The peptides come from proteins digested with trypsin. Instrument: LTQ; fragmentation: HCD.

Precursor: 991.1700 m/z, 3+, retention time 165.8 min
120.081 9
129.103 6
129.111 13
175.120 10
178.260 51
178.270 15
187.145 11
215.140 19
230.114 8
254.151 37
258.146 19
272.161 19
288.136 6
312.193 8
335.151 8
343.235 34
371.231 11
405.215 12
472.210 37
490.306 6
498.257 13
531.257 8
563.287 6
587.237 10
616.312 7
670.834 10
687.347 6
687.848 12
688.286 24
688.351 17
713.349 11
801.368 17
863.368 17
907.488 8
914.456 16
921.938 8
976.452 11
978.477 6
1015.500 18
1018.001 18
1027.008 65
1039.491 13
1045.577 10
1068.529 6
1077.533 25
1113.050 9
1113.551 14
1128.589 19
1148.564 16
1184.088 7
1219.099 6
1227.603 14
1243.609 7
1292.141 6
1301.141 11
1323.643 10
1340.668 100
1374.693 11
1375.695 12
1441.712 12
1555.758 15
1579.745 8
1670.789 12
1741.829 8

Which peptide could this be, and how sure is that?
ITGVFSAAATPLTADNTPDLTLLTDHC(+57.02)R (very strong)

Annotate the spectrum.
Imm-F = 120.081, y1 = 175.120, a2 = 187.145, b2 = 215.140, int SAA = 230.114, b3-H2O = 254.151, int TGV = 258.146, b3 = 272.161, int TPL = 312.193, y2 = 335.151, a4 = 343.235, b4 = 371.231, int TGVF = 405.215, y3 = 472.210, int PLTAD = 498.257, y4 = 587.237, y11 2+ = 670.834, y5 = 688.286, y6 = 801.368, y7 = 914.456, y16 2+ = 921.938, y17 2+ = 978.477, y8 = 1015.500, y18-H2O 2+ = 1018.001, y18 2+ = 1027.008, y19-H2O 2+ = 1068.529, y19 2+ = 1077.533, y20 2+ = 1113.050, y20 2+ 13C = 1113.551, y9 = 1128.589, y21 2+ = 1148.564, y22 2+ = 1184.088, y23-NH3 2+ = 1219.099, y23 2+ = 1227.603, y10 = 1243.609, y24-H2O 2+ = 1292.141, y24 2+ = 1301.141, y11-NH3 = 1323.643, y11 = 1340.668, y12 = 1441.712, y13 = 1555.758, y14 = 1670.789, y15 = 1741.829

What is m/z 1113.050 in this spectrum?
The peak at m/z 1113.050 is assigned to y20 2+, which represents the last 20 residues (ATPLTADNTPDLTLLTDHCR), charge 2+.